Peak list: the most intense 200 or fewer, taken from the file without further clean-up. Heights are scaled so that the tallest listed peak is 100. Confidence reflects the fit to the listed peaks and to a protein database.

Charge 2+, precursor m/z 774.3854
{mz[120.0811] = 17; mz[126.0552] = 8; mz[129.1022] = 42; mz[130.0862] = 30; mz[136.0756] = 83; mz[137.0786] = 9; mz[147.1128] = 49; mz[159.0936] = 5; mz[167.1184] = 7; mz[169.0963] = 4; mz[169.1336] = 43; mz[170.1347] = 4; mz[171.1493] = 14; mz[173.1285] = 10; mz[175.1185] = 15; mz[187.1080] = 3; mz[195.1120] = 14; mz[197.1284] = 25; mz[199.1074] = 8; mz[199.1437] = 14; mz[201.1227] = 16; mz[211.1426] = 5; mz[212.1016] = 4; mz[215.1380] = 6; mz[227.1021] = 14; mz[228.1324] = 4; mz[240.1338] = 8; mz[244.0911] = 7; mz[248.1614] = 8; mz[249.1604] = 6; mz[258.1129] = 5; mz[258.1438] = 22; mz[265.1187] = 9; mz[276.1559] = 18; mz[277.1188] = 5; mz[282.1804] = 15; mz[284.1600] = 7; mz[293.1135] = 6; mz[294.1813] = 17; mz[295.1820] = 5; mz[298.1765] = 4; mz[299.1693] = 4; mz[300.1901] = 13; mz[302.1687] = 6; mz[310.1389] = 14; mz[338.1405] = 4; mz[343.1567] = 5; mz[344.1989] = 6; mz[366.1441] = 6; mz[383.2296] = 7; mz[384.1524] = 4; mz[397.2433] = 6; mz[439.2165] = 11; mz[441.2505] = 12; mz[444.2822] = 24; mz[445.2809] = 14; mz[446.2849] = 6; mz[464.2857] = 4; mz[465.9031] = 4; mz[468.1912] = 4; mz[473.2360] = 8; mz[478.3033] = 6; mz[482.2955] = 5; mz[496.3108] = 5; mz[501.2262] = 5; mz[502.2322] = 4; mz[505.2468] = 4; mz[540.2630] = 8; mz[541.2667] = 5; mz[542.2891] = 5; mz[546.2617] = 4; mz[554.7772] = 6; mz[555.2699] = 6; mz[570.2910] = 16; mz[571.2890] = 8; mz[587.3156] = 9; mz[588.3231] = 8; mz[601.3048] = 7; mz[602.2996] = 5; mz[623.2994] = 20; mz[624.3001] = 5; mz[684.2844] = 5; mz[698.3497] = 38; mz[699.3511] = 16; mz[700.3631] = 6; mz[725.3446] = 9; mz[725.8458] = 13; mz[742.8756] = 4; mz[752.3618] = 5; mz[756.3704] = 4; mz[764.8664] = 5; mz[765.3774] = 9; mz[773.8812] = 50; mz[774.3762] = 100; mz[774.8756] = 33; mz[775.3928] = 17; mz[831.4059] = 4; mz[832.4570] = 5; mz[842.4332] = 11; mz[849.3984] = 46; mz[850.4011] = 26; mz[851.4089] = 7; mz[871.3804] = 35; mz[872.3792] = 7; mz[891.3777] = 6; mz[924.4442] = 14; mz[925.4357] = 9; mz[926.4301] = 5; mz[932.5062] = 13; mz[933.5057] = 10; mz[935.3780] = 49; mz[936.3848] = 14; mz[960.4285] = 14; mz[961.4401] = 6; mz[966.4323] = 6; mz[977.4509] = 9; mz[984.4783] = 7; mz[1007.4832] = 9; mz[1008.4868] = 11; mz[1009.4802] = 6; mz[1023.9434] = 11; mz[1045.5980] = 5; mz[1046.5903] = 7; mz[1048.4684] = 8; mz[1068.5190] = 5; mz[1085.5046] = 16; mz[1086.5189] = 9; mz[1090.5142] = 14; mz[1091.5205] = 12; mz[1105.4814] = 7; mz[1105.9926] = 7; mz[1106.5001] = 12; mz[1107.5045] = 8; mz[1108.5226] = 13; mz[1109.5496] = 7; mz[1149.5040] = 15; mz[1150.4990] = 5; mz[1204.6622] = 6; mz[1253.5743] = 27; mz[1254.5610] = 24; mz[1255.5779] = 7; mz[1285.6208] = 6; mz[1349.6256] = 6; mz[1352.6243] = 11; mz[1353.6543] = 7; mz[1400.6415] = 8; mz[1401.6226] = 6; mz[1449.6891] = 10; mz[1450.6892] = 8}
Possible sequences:
1. VVTVTLPEEEM[+15.9949]ER | 90%
Modifications: oxidation on M11
Monoisotopic mass: 1546.7549 Da
Error: +0.9 ppm
Intensity explained: 14%
Bonds covered: 6 of 12
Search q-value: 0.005
Order taken from the database: P7-E12
Fragment assignments:
171.1493 a2
175.1185 y1
199.1437 b2
282.1804 b3-H2O
300.1901 b3
468.1912 y7 2+
482.2955 b5-H2O
765.3774 prec-H2O 2+
871.3804 y7-CH4SO
872.3792 y7-CH4SO 13C
935.3780 y7
936.3848 y7 13C
1048.4684 y8
1085.5046 y9-CH4SO
1149.5040 y9
1150.4990 y9 13C
1285.6208 y11-CH4SO
1349.6256 y11

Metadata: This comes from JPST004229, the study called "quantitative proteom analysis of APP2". In terms of species, the sample is from Arabidopsis thaliana. The proteins underwent trypsin digestion. The peptide ions were fragmented by HCD; the mass spectrometer was Orbitrap Exploris 480.